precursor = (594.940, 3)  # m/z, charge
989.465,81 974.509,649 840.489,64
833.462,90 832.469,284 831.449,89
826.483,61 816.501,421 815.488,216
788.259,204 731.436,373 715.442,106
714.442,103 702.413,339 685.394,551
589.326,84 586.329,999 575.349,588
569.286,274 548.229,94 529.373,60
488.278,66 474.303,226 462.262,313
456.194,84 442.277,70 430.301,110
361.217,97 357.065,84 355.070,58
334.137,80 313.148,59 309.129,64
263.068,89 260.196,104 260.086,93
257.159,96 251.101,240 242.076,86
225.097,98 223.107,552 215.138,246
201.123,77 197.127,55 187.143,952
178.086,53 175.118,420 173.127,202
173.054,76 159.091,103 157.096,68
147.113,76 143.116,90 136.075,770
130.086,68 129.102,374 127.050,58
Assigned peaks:
- y1, 175.118
- y3, 361.217
- y4, 462.262
- y5, 575.349
- y7, 731.436
- b2, 225.097
- b6, 788.259
- y2-17, 257.159
- Imm-Y, 136.075
- Imm-W, 159.091
Candidate: SHM[+15.9949]DWDYTGVLTSVR
Probability: 99%
PTMs: oxidation on M3 | Elemental formula: C77H115N21O26S | Calculated mass: 1781.8043 Da | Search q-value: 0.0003 | Source protein: Glucosyltransferase-S (gtfD, P49331) | Protein positions: 703-717 | Neutral mass: 1781.798 Da

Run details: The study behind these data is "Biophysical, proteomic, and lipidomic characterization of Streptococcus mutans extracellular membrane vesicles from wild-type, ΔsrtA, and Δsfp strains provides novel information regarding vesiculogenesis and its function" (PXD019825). Species: Streptococcus mutans serotype C. Experimental condition: material: cytoplasmic membrane; medium: Terleckyj defined medium; genotype: srtA deletion. Cleaved with trypsin. Which instrument? Q Exactive HF.